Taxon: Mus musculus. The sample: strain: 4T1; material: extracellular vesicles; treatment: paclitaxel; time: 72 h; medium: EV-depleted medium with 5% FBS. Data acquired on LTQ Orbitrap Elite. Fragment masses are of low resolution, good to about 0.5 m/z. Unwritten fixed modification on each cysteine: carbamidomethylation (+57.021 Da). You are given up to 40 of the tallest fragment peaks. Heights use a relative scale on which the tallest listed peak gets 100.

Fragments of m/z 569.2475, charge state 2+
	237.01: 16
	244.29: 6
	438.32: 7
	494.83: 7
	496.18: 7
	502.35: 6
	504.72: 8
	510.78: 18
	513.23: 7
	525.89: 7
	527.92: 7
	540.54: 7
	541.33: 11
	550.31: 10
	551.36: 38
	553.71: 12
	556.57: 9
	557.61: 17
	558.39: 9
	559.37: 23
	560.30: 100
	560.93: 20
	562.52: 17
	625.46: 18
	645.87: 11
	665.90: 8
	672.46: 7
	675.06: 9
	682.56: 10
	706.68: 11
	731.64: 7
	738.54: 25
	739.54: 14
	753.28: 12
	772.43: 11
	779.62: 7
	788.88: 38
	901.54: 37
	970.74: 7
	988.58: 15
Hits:
#1 (-17.03)-QRIDEFESM, very high
Modified residues: ammonia loss on the N-terminus
Monoisotopic mass: 1136.4808 Da
Mass error: -0.3 ppm
Bonds covered: 4 of 8
Precursor neutral mass: 1136.480 Da
Peak labels:
	237.01: 16 = unassigned
	244.29: 6 = unassigned
	438.32: 7 = unassigned
	494.83: 7 = b8^2+
	496.18: 7 = unassigned
	502.35: 6 = unassigned
	504.72: 8 = unassigned
	510.78: 18 = unassigned
	513.23: 7 = y4
	525.89: 7 = unassigned
	527.92: 7 = unassigned
	540.54: 7 = unassigned
	541.33: 11 = unassigned
	550.31: 10 = unassigned
	551.36: 38 = unassigned
	553.71: 12 = unassigned
	556.57: 9 = unassigned
	557.61: 17 = unassigned
	558.39: 9 = unassigned
	559.37: 23 = unassigned
	560.30: 100 = prec-H2O^2+
	560.93: 20 = unassigned
	562.52: 17 = unassigned
	625.46: 18 = b5
	645.87: 11 = unassigned
	665.90: 8 = unassigned
	672.46: 7 = unassigned
	675.06: 9 = unassigned
	682.56: 10 = unassigned
	706.68: 11 = unassigned
	731.64: 7 = unassigned
	738.54: 25 = unassigned
	739.54: 14 = unassigned
	753.28: 12 = unassigned
	772.43: 11 = b6
	779.62: 7 = unassigned
	788.88: 38 = unassigned
	901.54: 37 = b7
	970.74: 7 = unassigned
	988.58: 15 = b8